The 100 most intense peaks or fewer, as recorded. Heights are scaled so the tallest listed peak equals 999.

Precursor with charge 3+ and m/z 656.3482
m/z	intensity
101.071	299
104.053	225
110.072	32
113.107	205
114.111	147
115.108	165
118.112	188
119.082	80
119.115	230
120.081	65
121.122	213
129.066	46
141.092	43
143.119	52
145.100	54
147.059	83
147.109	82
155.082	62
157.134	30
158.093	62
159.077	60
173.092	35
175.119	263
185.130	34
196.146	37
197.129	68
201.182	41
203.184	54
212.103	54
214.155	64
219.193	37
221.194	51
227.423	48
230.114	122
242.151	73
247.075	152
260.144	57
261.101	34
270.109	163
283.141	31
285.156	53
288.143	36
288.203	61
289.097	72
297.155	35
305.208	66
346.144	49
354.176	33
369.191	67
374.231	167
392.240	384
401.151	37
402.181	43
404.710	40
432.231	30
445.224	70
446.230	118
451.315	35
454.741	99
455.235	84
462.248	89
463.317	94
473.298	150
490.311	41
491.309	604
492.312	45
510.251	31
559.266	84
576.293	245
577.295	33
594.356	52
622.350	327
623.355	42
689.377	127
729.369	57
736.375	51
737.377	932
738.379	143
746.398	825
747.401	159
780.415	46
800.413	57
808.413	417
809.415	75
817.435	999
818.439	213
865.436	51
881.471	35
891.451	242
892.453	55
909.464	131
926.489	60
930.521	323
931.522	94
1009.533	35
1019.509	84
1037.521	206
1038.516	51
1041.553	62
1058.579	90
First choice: [iTRAQ8plex]-SVMDATQIAGLNC[Propionamide]LR
Probability correct: 0.90
Modified residues: an iTRAQ 8-plex tag on the N-terminus and propionamide on C13; Formula: C75[13C]7H143N24[15N]O26S2; Intensity explained: 82%; Cleavages seen: 14 of 14; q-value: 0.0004; Stretches of unproven order: none
Labelled peaks:
ion	m/z
y1	175.12
y2	288.20
y3	462.25
y4	576.29
y5	689.38
y6	746.40
y7	817.44
y8	930.52
y9	1058.58
b1	392.24
b2	491.31
b3	622.35
b4	737.38
b5	808.41
b6	909.46
b7	1037.52
y1-NH3	158.09
y3-NH3	445.22
y4-NH3	559.27
y6-NH3	729.37
y7-NH3	800.41
y9-NH3	1041.55
b2-H2O	473.30
b6-H2O	891.45
b7-H2O	1019.51
a2	463.32
a3	594.36
a6	881.47
a7	1009.53
int AG	129.07
int AT-H2O	155.08
int IA-CO	157.13
int AT	173.09
int IA	185.13
int TQ-H2O	212.10
int QI-CO	214.16
int TQ	230.11
int QI	242.15
int MD	247.08
int NC[Propionamide]-CO	261.10
int GLN	285.16
int NC[Propionamide]	289.10
int VMD	346.14
int LNC[Propionamide]	402.18
Q immonium	101.07
M immonium	104.05
reporter	113.11
reporter	114.11
reporter	115.11
reporter	118.11
reporter	119.12
reporter	121.12
b2 M+1	492.31
y4 M+1	577.30
b3 M+1	623.36
b4 M+1	738.38
y6 M+1	747.40
b5 M+1	809.42
y7 M+1	818.44
b6-H2O M+1	892.45
y8 M+1	931.52
b7 M+1	1038.52

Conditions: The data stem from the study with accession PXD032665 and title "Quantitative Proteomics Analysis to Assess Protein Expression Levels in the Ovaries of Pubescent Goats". Species: Capra hircus. Conditions of this sample: strain: Anhui white goat; material: ovary; itraq mix: prepubertal and pubertal ovaries. Enzyme used for proteolysis: trypsin. Run on Q Exactive HF.